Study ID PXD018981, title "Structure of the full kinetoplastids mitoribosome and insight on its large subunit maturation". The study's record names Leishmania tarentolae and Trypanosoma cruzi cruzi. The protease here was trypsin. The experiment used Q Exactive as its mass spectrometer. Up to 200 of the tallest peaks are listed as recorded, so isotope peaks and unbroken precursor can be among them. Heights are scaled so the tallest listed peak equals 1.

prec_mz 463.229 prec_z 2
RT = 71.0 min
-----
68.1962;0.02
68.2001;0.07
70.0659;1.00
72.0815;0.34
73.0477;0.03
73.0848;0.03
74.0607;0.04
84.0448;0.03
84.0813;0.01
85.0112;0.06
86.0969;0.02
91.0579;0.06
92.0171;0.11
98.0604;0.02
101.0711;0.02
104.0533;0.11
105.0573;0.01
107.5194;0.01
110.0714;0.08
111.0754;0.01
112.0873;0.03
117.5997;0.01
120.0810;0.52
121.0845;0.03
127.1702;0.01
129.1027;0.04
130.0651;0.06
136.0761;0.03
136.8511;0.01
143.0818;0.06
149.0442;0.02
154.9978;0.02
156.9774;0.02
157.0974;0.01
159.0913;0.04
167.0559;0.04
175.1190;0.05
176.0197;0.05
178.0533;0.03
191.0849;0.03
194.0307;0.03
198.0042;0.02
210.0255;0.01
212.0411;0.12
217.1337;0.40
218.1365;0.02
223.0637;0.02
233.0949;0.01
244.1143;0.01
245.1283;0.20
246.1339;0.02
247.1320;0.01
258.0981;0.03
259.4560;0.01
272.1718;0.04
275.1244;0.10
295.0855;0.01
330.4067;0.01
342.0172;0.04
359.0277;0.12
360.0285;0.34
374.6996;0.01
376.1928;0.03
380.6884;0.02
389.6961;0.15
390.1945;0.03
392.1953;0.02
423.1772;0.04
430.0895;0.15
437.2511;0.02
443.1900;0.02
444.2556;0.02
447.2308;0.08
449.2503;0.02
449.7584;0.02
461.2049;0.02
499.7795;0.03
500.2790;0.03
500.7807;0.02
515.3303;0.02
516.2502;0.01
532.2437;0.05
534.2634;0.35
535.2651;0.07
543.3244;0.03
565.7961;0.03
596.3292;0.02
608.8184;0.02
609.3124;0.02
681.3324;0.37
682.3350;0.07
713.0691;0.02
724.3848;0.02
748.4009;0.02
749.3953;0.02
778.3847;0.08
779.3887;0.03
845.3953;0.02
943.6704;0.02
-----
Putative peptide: FPFSANSR
ID confidence: 0.99
Calculated monoisotopic mass: 924.4454 Da
Matched intensity: 53%
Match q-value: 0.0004
Protein match: Dihydrolipoyl dehydrogenase (LtaPh_3235200, A0A640KRD1)
Residues the ladder does not order: N6-S7
Fragment annotation: immonium P at 70.0659; immonium R-NH3 at 112.0873; immonium F at 120.0810; immonium F M+1 at 121.0845; y1 at 175.1190; a2 at 217.1337; a2 M+1 at 218.1365; b2 at 245.1283; b2 M+1 at 246.1339; y3 at 376.1928; y7-H2O^2+ at 380.6884; y7^2+ at 389.6961; y7^2+ M+1 at 390.1945; b3 at 392.1953; y4 at 447.2308; y5-H2O at 516.2502; y5 at 534.2634; y5 M+1 at 535.2651; y6 at 681.3324; y6 M+1 at 682.3350; y7 at 778.3847; y7 M+1 at 779.3887